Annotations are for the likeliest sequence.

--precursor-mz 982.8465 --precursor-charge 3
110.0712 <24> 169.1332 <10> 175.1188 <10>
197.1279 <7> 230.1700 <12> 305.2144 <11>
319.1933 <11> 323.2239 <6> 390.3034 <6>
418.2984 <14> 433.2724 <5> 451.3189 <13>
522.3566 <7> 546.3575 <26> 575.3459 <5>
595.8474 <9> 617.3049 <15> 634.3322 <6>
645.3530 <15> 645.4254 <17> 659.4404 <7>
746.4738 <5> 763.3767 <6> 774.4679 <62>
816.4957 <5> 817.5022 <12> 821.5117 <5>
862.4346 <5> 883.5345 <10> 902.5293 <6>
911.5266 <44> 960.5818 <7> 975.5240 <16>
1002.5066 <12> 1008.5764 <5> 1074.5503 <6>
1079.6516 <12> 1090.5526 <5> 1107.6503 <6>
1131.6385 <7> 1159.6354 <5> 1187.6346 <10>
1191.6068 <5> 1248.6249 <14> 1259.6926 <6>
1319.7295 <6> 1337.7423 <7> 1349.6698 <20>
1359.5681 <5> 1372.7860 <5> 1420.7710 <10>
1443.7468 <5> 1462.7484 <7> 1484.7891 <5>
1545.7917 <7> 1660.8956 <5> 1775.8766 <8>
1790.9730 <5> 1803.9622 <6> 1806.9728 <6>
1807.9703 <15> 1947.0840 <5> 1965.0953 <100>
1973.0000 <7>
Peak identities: [(774.47, "b4"), (911.53, "b5"), (546.36, "b2"), (110.07, "Imm-H"), (1349.67, "y11"), (645.43, "b3"), (975.52, "y7"), (617.30, "y4-NH3"), (418.30, "b1"), (1248.62, "y10"), (1079.65, "a7"), (305.21, "tag ion"), (1420.77, "b10-CH4SO"), (169.13, "int(PV-CO)"), (175.12, "y1"), (883.53, "a5"), (595.85, "b8-H2O^2"), (1775.88, "y15-CH4SO"), (1462.75, "y12"), (1337.74, "b9"), (1545.79, "y13-CH4SO"), (197.13, "int(PV)"), (763.38, "y5"), (634.33, "y4"), (390.30, "a1"), (1107.65, "b7"), (1319.73, "b9-H2O"), (1191.61, "y9"), (862.43, "y6"), (746.47, "a4"), (1484.79, "b10"), (1090.55, "y8"), (1008.58, "b6")]
Assignment: (+304.21)-LQVEHPVTEM(+15.99)ITGTDLVEW(+31.99)QLR
Reliability: 0.85
PTMs: a TMTpro tag on the N-terminus, oxidation on M10 and dioxidation on W19 | Molecular formula: C123[13C]7H209N31[15N]2O42S | Monoisotopic mass: 2945.5129 Da | Error: +1.6 ppm | Matched intensity: 56% | Backbone bonds with an ion: 18 of 21 | From protein: Methylcrotonoyl-CoA carboxylase subunit alpha, mitochondrial (Mccc1, Q99MR8) | Residues: 336-357 | Stretches of unproven order: T8-E9, W19-L21

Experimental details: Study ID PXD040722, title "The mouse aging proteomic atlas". Origin (species): Mus musculus. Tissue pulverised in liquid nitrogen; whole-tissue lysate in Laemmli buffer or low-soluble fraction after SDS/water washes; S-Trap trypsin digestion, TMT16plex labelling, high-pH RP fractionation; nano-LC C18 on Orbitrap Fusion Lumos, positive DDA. The digesting enzyme was trypsin. Data acquired on Orbitrap Fusion Lumos.